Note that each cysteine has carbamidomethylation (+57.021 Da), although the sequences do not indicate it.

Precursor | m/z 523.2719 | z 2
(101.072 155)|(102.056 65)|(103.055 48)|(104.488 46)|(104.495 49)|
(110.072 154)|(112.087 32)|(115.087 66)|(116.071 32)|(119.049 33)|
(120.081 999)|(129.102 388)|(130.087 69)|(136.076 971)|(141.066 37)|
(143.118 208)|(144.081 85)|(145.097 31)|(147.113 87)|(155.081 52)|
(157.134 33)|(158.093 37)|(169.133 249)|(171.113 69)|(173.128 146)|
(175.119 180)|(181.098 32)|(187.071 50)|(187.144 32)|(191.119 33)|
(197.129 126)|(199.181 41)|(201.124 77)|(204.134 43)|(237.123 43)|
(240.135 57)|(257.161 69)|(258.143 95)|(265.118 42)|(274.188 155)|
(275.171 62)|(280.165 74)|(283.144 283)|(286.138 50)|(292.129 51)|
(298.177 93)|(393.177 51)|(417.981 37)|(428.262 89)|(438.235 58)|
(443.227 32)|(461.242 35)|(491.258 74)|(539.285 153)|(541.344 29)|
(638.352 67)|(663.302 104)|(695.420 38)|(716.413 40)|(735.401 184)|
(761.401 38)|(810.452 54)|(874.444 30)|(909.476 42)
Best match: FYPVTYQK (secure)
Precursor mass error: +1.2 ppm
Intensity explained: 66%
Backbone bonds with an ion: 6 of 7
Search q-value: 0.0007
Peak labels:
(101.072 155) <Q immonium>|(102.056 65) <unknown>|(103.055 48) <unknown>|(104.488 46) <unknown>|(104.495 49) <unknown>|
(110.072 154) <unknown>|(112.087 32) <unknown>|(115.087 66) <unknown>|(116.071 32) <unknown>|(119.049 33) <unknown>|
(120.081 999) <F immonium>|(129.102 388) <y1-H2O>|(130.087 69) <y1-NH3>|(136.076 971) <Y immonium>|(141.066 37) <unknown>|
(143.118 208) <unknown>|(144.081 85) <unknown>|(145.097 31) <unknown>|(147.113 87) <y1>|(155.081 52) <unknown>|
(157.134 33) <unknown>|(158.093 37) <unknown>|(169.133 249) <int PV-CO>|(171.113 69) <unknown>|(173.128 146) <int VT-CO>|
(175.119 180) <unknown>|(181.098 32) <unknown>|(187.071 50) <unknown>|(187.144 32) <unknown>|(191.119 33) <unknown>|
(197.129 126) <int PV>|(199.181 41) <unknown>|(201.124 77) <int VT>|(204.134 43) <unknown>|(237.123 43) <int TY-CO>|
(240.135 57) <unknown>|(257.161 69) <y2-H2O>|(258.143 95) <y2-NH3>|(265.118 42) <int TY>|(274.188 155) <unknown>|
(275.171 62) <y2>|(280.165 74) <int PVT-H2O>|(283.144 283) <a2>|(286.138 50) <unknown>|(292.129 51) <int YQ>|
(298.177 93) <int PVT>|(393.177 51) <int TYQ>|(417.981 37) <unknown>|(428.262 89) <unknown>|(438.235 58) <y3>|
(443.227 32) <unknown>|(461.242 35) <int YPVT>|(491.258 74) <unknown>|(539.285 153) <y4>|(541.344 29) <unknown>|
(638.352 67) <y5>|(663.302 104) <unknown>|(695.420 38) <unknown>|(716.413 40) <unknown>|(735.401 184) <y6>|
(761.401 38) <unknown>|(810.452 54) <unknown>|(874.444 30) <unknown>|(909.476 42) <unknown>

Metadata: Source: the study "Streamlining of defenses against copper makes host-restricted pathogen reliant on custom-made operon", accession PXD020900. The analysed material came from Bordetella bronchiseptica. Conditions of this sample: material: cells; medium: Stainer-Scholte medium. The proteins underwent trypsin digestion. Instrument | Q Exactive.